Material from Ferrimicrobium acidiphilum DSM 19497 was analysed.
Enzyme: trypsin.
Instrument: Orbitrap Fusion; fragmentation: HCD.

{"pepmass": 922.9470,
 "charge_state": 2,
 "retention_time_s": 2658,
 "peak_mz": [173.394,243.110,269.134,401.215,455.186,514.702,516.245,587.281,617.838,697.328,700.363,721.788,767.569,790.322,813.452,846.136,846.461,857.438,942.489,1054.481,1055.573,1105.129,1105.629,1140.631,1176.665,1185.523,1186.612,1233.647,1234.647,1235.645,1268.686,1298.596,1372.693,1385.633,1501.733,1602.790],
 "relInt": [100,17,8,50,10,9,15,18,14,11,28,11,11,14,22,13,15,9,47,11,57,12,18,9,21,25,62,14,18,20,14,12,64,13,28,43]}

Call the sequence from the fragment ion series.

With a charge of 2+, the precursor at m/z 922.9470 amounts to 1843.879 Da as a neutral molecule.

y ions in order from the C-terminus, measured from water plus a proton (19.018):
y? 401.215: +382.197 = residues left unassigned
y? 516.245: +115.030 = D
y? 587.281: +71.036 = A
y? 700.363: +113.082 = L/I
y? 813.452: +113.089 = L/I
y? 942.489: +129.037 = E
y? 1055.573: +113.084 = L/I
y? 1186.612: +131.039 = M
y? 1372.693: +186.081 = W
y? 1501.733: +129.040 = E
y? 1602.790: +101.057 = T
From the last y ion to the whole peptide (MH+): 242.10 = possibly N + Q

b series, reading in from the N-terminus, initial value a proton (1.007):
b2 243.110: +242.103 = possibly N + Q
b? 790.322: +547.212 = residues left unassigned

What the steps support is [gap 242.103]TEWMLELLAD[gap 382.197]; they leave the rest open. Mass does not tell L from I, so L stands for either.

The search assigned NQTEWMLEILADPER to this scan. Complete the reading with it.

242.103: NQ, 242.102 by calculation
382.197: PER, 382.196 by calculation
Whole peptide: calculated 1843.877 Da, measured 1843.879.

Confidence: 0.99
Fragment matches: 401.215 y3; 516.245 y4; 587.281 y5; 700.363 y6; 813.452 y7; 942.489 y8; 1055.573 y9; 1186.612 y10; 1372.693 y11; 1501.733 y12; 1602.790 y13; 243.110 b2; 790.322 b6; 455.186 b4-H2O